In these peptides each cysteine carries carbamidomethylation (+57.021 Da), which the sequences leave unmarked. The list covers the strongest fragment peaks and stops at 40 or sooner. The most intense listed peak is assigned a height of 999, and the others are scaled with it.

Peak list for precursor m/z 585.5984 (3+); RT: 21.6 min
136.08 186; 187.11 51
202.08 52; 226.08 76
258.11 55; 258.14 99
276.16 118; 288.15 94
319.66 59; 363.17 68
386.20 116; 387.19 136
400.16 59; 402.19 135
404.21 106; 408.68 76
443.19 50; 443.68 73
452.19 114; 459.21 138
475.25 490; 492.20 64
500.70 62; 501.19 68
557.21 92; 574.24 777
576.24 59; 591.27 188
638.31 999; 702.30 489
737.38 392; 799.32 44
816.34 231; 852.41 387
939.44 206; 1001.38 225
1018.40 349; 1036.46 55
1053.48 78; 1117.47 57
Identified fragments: [(276.16, "y2 +EK"), (404.21, "y3 +Q"), (475.25, "y4 +A"), (638.31, "y5 +Y"), (319.66, "y5^2"), (737.38, "y6 +V"), (852.41, "y7 +D"), (939.44, "y8 +S"), (1053.48, "y9 +N"), (288.15, "b2 +RM"), (402.19, "b3 +N"), (459.21, "b4 +G"), (574.24, "b5 +D"), (702.30, "b6 +Q"), (816.34, "b7 +N"), (408.68, "b7^2"), (452.19, "b8^2 +S"), (1018.40, "b9 +D"), (1117.47, "b10 +V"), (258.14, "y2-18"), (386.20, "y3-18"), (387.19, "y3-17"), (1036.46, "y9-17"), (557.21, "b5-17"), (799.32, "b7-17"), (400.16, "b7-17^2"), (443.19, "b8-18^2"), (443.68, "b8-17^2"), (1001.38, "b9-17"), (500.70, "b9-18^2"), (501.19, "b9-17^2"), (202.08, "int NS"), (258.11, "int QE"), (363.17, "int YAQ"), (136.08, "Y immonium")]
Candidates, best first:
#1 RMNGDQNSDVYAQEK (prob. 99%)
Calculated monoisotopic mass: 1753.7690 Da; Error: +2.5 ppm; Share of listed intensity explained: 94%; Protein: Farnesyl pyrophosphate synthase (FDPS, P14324); Observed mass: 1753.773 Da

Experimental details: Sample origin: Homo sapiens. The spectra were recorded with HCD fragmentation.